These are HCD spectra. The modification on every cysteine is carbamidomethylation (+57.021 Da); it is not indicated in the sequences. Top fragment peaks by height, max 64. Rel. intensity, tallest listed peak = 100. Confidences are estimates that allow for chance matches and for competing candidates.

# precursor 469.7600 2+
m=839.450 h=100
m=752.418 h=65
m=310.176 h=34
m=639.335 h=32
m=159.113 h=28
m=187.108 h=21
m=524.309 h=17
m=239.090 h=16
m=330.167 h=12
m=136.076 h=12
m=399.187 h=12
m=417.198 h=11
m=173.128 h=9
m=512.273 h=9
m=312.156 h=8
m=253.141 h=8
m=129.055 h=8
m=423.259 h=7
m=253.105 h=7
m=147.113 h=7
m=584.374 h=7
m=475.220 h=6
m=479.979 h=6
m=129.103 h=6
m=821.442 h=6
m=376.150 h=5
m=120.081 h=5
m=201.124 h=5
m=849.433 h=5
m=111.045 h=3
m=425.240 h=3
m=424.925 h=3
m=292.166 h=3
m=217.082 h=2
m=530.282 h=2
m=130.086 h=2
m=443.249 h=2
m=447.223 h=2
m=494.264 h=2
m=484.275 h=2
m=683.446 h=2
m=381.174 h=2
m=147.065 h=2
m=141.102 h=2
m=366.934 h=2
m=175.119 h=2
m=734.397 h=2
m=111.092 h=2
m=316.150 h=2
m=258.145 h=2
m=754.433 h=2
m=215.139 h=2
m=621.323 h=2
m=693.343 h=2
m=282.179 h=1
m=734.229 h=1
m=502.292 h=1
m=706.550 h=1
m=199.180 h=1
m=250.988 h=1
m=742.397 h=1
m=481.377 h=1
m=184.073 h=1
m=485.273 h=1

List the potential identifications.
VSLDTIYK
Match probability: 0.90

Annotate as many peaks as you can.
129.103: y1-H2O, 130.086: y1-NH3, 136.076: Imm-Y, 147.113: y1, 159.113: a2, 173.128: int. SL-CO, 187.108: b2, 201.124: int. SL, 215.139: int. TI, 217.082: int. DT, 282.179: b3-H2O, 292.166: y2-H2O, 310.176: y2, 312.156: int. LDT-H2O, 316.150: int. SLD, 330.167: int. LDT, 417.198: int. SLDT, 423.259: y3, 443.249: int. LDTI, 524.309: y4, 621.323: y5-H2O, 639.335: y5, 752.418: y6, 821.442: y7-H2O, 839.450: y7

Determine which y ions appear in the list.
y1, y2, y3, y4, y5, y6 and y7.

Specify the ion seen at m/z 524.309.
Ion y4 is the peak at m/z 524.309: the last 4 residues (TIYK), charge 1+.